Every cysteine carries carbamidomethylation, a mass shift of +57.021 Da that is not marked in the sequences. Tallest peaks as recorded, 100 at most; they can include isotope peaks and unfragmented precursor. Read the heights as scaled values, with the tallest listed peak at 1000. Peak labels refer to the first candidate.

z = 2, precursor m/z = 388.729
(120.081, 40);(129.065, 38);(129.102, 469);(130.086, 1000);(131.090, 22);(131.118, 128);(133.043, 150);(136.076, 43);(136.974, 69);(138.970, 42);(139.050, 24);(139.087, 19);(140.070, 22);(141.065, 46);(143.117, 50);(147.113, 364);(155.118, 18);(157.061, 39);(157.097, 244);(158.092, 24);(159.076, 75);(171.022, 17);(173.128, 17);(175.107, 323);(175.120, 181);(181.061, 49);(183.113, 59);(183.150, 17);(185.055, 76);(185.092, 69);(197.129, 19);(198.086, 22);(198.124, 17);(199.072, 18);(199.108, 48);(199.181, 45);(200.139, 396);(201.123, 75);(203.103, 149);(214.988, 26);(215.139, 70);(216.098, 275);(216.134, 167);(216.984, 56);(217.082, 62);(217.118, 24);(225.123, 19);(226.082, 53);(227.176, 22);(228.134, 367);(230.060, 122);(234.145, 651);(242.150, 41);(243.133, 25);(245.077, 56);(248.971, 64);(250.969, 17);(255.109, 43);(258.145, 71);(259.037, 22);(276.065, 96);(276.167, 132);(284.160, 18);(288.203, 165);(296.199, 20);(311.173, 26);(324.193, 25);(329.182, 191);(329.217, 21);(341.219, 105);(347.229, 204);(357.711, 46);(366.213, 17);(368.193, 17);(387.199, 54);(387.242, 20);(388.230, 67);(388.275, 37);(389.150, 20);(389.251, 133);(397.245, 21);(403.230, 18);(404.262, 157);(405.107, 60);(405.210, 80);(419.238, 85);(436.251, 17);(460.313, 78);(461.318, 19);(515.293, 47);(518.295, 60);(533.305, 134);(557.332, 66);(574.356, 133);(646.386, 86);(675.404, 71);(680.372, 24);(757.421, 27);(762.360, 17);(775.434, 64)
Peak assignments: 129.102 = y_1-H2O; 130.086 = y_1-NH3; 131.090 = y_1-NH3 iso1; 147.113 = y_1; 175.107 = a_2; 185.092 = b_2-H2O; 203.103 = b_2; 216.134 = y_2-H2O; 217.118 = y_2-NH3; 234.145 = y_2; 311.173 = int TNL-H2O; 329.182 = int TNL; 329.217 = y_3-H2O; 341.219 = int NLI; 347.229 = y_3; 460.313 = y_4; 461.318 = y_4 iso1; 557.332 = y_5-NH3; 574.356 = y_5; 675.404 = y_6
Call: TTNLISK
Match confidence: near certain
Modified residues: none; Elemental formula: C33H61N9O12; Bonds covered: 6 of 6; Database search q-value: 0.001; Protein: Alpha-2-macroglobulin family protein (TDE_2137, Q73KT0); Residues: 1586-1592; Species: Treponema denticola; Measured neutral mass: 775.443 Da; Residues whose order the peaks leave open: none
Further peaks fit a co-eluting peptide: LCDELETRK, 3+, precursor 388.53. Ions: 389.150 = b_3; 404.262 = y_3; 533.305 = y_4; 646.386 = y_5; 775.434 = y_6

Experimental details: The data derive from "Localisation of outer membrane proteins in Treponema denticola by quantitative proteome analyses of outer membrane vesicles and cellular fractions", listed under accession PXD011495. This sample is of Treponema denticola ATCC 35405 origin. Sample conditions: strain: ATCC 35405. The peptides come from proteins digested with trypsin. Mass spectrometer: Q Exactive.